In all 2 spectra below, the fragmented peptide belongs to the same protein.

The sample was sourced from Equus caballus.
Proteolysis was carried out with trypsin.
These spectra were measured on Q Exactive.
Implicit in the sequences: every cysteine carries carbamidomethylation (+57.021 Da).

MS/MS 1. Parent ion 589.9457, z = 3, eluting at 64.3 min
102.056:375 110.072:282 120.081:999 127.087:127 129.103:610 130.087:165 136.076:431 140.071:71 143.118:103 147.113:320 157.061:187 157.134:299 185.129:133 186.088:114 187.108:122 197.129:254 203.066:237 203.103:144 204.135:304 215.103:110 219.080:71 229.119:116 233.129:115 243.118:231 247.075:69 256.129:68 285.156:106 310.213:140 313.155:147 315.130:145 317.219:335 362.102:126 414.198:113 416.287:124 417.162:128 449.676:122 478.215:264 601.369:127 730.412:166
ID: SDVDMDFEVENAVLGK
Estimated confidence: 99%
Next best: none in contention
Ion assignments:
* 102.056 = immonium E
* 120.081 = immonium F
* 129.103 = y1-H2O
* 130.087 = y1-NH3
* 147.113 = y1
* 187.108 = y2-NH3
* 203.066 = b2
* 204.135 = y2
* 285.156 = int. NAV
* 315.130 = int. ENA
* 317.219 = y3
* 362.102 = int. DMD
* 414.198 = int. VENA
* 416.287 = y4
* 417.162 = b4
* 601.369 = y6
* 730.412 = y7

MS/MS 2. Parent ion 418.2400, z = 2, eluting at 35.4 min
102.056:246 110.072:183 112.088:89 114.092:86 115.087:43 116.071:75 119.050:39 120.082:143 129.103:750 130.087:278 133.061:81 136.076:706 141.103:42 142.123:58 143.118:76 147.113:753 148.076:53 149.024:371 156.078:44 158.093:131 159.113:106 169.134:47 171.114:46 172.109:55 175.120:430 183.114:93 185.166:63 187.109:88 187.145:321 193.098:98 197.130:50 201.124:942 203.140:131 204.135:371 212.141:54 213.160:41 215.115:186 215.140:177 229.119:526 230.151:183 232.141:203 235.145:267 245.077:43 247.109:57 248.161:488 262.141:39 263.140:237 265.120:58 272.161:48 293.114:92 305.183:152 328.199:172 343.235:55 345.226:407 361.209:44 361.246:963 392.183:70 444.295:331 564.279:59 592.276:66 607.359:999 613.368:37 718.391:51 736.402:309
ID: VEYVIGR
Estimated confidence: 99%
Next best: none in contention
Ion assignments:
* 102.056 = immonium E
* 112.088 = immonium R-NH3
* 136.076 = immonium Y
* 143.118 = int. IG-CO
* 158.093 = y1-NH3
* 171.114 = int. IG
* 175.120 = y1
* 185.166 = int. VI-CO
* 201.124 = a2
* 213.160 = int. VI
* 215.115 = y2-NH3
* 229.119 = b2
* 232.141 = y2
* 235.145 = int. YV-CO
* 263.140 = int. YV
* 265.120 = int. EY-CO
* 293.114 = int. EY
* 328.199 = y3-NH3
* 345.226 = y3
* 392.183 = b3
* 444.295 = y4
* 607.359 = y5
* 718.391 = y6-H2O
* 736.402 = y6

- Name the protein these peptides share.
  Coagulation factor XIII A chain (F13A1, F6UZI2).

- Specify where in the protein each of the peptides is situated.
  VEYVIGR (102-108), SDVDMDFEVENAVLGK (517-532).

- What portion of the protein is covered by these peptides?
  23 of its 732 residues (3%).